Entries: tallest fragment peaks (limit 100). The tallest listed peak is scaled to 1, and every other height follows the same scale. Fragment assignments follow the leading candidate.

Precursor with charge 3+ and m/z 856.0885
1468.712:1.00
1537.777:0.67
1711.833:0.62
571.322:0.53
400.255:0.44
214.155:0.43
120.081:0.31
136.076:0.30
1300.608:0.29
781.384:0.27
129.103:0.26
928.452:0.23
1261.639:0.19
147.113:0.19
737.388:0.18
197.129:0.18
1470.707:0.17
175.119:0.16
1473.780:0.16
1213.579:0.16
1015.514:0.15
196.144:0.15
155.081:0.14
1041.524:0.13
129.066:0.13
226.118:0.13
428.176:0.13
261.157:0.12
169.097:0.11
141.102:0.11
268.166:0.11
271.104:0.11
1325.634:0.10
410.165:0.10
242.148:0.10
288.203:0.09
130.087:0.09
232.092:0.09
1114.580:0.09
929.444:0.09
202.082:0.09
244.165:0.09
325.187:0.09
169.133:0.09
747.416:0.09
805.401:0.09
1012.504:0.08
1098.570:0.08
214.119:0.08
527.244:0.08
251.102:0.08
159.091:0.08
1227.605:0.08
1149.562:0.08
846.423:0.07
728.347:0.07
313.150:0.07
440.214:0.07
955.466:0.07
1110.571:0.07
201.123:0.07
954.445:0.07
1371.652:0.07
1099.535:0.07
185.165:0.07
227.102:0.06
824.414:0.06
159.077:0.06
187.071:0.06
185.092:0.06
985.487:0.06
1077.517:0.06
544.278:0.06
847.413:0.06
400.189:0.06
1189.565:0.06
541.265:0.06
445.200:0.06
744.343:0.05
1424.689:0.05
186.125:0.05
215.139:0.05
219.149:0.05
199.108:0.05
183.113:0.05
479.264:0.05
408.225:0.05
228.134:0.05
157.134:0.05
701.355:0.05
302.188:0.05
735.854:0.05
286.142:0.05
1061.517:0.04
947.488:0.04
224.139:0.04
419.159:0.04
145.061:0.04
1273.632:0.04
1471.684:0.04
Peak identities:
- b2, 145.061
- y1, 175.119
- b3, 232.092
- internal-VDA, 286.142
- y2, 288.203
- b4-H2O, 313.150
- internal-PQV, 325.187
- b5-NH3, 428.176
- internal-PQVD, 440.214
- b5, 445.200
- b6-NH3, 527.244
- b6, 544.278
- y5-CH4SO, 571.322
- y17++, 947.488
- y8, 985.487
- y19++, 1061.517
- y9, 1098.570
- y13-CH4SO, 1473.780
- y13, 1537.777
Top hit: SGSVNVEVDAAPQVDLNHVM[Oxidation]AEIR, probability 90%
PTMs: oxidation on M20
Theoretical neutral mass: 2565.2493 Da
Cleavages seen: 10 of 23
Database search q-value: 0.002
Protein match: Keratin 15 (krt15, B0UYS0)
Neutral mass: 2565.244 Da
Order taken from the database: S1-G2, V4-N5, V8-A11, P12-D15, N17-E22

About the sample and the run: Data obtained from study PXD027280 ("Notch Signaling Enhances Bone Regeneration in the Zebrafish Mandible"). The origin of the sample is Danio rerio. The sample: material: regenerating mandible tissue. The proteins had been digested by trypsin. Source instrument: Q Exactive HF. Note that fragments of known charge are reported as if singly charged.